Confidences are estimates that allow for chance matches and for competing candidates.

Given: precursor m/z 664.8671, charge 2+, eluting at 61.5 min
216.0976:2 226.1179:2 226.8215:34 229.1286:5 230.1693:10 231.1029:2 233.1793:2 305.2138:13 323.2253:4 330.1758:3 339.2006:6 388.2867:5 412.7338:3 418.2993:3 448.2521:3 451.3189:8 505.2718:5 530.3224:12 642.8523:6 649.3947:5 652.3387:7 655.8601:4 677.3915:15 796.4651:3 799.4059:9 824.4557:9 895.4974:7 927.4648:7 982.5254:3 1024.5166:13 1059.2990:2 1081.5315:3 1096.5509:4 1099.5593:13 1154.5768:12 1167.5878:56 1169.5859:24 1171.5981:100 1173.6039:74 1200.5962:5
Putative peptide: (tmtpro)-PQFFASTAR, 99%
Mods: a TMTpro tag on the N-terminus | Chemical formula: C55[13C]7H94N14[15N]2O16 | Calculated mass: 1327.7209 Da | Precursor error: -1.0 ppm | Share of listed intensity explained: 21% | Bond coverage: 6 of 8 | Organism: Bdellovibrio bacteriovorus | Precursor neutral mass: 1327.720 Da | Residues the ladder does not order: T7-R9
Assignments:
216.0976 2 ?
226.1179 2 ?
226.8215 34 ?
229.1286 5 y2-17
230.1693 10 ?
231.1029 2 ?
233.1793 2 ?
305.2138 13 tag ion
323.2253 4 ?
330.1758 3 y3-17
339.2006 6 ?
388.2867 5 ?
412.7338 3 ?
418.2993 3 ?
448.2521 3 ?
451.3189 8 ?
505.2718 5 y5
530.3224 12 b2
642.8523 6 ?
649.3947 5 a3
652.3387 7 y6
655.8601 4 parent-18^2
677.3915 15 b3
796.4651 3 a4
799.4059 9 y7
824.4557 9 b4
895.4974 7 b5
927.4648 7 y8
982.5254 3 b6
1024.5166 13 ?
1059.2990 2 ?
1081.5315 3 ?
1096.5509 4 ?
1099.5593 13 ?
1154.5768 12 ?
1167.5878 56 ?
1169.5859 24 ?
1171.5981 100 ?
1173.6039 74 ?
1200.5962 5 ?

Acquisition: The sample derives from Bdellovibrio bacteriovorus HD100. Sample details: strain: HD100 and K-12 MG1655; material: cell pellet; genotype: wild type; medium: Ca/HEPES buffer. The enzyme used for digestion was trypsin. Note that the instrument was Orbitrap Fusion Lumos.